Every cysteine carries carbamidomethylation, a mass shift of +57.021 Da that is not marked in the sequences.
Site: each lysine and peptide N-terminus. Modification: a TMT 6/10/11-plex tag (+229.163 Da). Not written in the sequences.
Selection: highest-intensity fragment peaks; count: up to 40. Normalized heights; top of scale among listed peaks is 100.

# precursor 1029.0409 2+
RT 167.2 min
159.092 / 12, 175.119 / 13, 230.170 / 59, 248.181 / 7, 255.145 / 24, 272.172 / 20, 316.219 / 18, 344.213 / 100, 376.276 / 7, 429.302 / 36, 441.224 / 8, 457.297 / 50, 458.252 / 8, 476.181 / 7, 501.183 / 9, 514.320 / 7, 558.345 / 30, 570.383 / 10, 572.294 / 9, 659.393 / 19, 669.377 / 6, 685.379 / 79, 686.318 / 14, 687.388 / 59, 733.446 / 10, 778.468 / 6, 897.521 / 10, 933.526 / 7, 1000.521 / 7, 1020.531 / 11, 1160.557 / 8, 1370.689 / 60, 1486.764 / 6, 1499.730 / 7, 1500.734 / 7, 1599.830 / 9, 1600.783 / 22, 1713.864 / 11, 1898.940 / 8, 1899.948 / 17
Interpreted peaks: 344.213 is b1; 685.379 is y5; 1370.689 is y11; 230.170 is intact tag; 687.388 is b4; 457.297 is b2; 429.302 is a2; 558.345 is b3; 255.145 is y2-NH3; 1600.783 is y13; 272.172 is y2; 659.393 is a4; 316.219 is a1; 686.318 is internal PLCSLD; 175.119 is y1; 159.092 is imm W; 1020.531 is precursor-NH3^2; 1713.864 is y14; 897.521 is b6; 572.294 is y4; 1599.830 is b12; 458.252 is y3; 441.224 is y3-NH3; 1160.557 is y9; 1500.734 is y12+i; 1499.730 is y12; 476.181 is internal CSLD; 1000.521 is y8; 669.377 is b4-H2O
Rank 1: NITEPLCSLDINWPR
How sure: 99%
Cleavages seen: 11 of 14 | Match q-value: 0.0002 | Protein: Lethal(2) giant larvae protein homolog 1 (LLGL1, Q15334) | Position in protein: 941-955 | Residues the ladder does not order: P5-L6, S8-D10

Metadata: The origin of the sample is Homo sapiens. Recorded for this sample: material: lung tissue; clinical group: never-smoker lung adenocarcinoma without EGFR or ALK alteration; extract: tryptic peptides, high-pH reversed-phase fraction, global proteome; fraction: 3. Cleavage enzyme: trypsin. Mass spectrometer: Q Exactive. Fragmentation method: HCD.